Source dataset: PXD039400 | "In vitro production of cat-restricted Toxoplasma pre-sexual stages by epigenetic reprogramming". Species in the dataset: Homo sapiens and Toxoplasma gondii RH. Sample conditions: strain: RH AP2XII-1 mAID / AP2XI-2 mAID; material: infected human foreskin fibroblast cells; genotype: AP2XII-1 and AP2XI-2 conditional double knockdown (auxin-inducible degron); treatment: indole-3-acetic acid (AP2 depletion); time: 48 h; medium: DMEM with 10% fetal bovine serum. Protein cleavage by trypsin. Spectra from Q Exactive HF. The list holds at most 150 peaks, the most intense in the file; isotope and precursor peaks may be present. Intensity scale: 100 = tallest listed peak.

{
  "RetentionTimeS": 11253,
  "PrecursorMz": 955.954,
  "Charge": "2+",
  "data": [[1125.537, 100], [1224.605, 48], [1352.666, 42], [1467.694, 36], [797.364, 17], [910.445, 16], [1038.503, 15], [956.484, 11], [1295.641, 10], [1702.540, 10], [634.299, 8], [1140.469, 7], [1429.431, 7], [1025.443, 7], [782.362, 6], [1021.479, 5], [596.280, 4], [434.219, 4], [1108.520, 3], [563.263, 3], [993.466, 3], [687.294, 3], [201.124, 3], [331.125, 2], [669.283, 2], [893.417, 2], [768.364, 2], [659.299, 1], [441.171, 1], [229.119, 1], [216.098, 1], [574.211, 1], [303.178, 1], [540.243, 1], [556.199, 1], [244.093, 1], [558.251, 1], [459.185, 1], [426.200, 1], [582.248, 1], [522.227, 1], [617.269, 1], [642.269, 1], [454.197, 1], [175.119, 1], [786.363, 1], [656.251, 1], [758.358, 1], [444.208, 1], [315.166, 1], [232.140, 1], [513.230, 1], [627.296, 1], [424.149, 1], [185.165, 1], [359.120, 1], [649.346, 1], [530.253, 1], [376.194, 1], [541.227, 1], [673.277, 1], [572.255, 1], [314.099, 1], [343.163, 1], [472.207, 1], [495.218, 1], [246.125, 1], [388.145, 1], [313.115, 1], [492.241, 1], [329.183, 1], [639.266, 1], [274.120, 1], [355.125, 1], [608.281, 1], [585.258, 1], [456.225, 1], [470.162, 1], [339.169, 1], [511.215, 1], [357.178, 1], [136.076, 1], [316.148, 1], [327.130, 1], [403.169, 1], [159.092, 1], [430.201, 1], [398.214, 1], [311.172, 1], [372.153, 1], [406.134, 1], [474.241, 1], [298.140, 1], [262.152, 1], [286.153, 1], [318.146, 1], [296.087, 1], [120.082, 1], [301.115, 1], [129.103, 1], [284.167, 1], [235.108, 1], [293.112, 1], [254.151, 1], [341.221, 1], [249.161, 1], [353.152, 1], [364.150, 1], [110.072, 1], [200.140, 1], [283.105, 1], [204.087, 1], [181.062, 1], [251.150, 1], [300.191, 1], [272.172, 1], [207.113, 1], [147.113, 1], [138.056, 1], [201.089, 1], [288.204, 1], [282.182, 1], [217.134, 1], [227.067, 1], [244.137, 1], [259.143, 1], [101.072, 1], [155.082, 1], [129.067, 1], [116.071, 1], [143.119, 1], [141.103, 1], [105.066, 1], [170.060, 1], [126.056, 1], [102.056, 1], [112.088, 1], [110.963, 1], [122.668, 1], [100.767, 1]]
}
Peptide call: DISQN(deam)GAVSQLYAEMAGR
Confidence: 95%
Could also be: -
Explained intensity: 80% | Bonds covered: 16 of 17 | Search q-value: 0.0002 | Species: Toxoplasma gondii | Precursor neutral mass: 1909.893 Da | Residues whose order the peaks leave open: D1-I2
Ions assigned:
1125.537  y10
1224.605  y11
1352.666  y13
1467.694  y14
797.364  y7
910.445  y8
1038.503  y9
1295.641  y12
634.299  y6
1021.479  y9-NH3
434.219  y4
1108.520  y10-NH3
563.263  y5
687.294  b7
201.124  a2
331.125  internal-SQN(deam)
669.283  b7-H2O
893.417  y8-NH3
659.299  a7
229.119  b2
216.098  internal-SQ
303.178  y3
244.093  internal-QN(deam)
426.200  b4-H2O
617.269  y6-NH3
175.119  y1
786.363  b8
444.208  b4
315.166  internal-VSQ
232.140  y2
541.227  b5-H2O
343.163  internal-N(deam)GAV
388.145  internal-SQN(deam)G
313.115  internal-SQN(deam)-H2O
329.183  internal-ISQ
136.076  immonium Y
316.148  b3
311.172  internal-ISQ-H2O
372.153  internal-QN(deam)GA
298.140  b3-H2O
286.153  y3-NH3
301.115  internal-QN(deam)G
235.108  internal-YA
364.150  internal-YAE
207.113  internal-YA-CO
201.089  internal-AE
101.072  immonium Q
129.067  internal-GA
102.056  immonium E
112.088  immonium R-NH3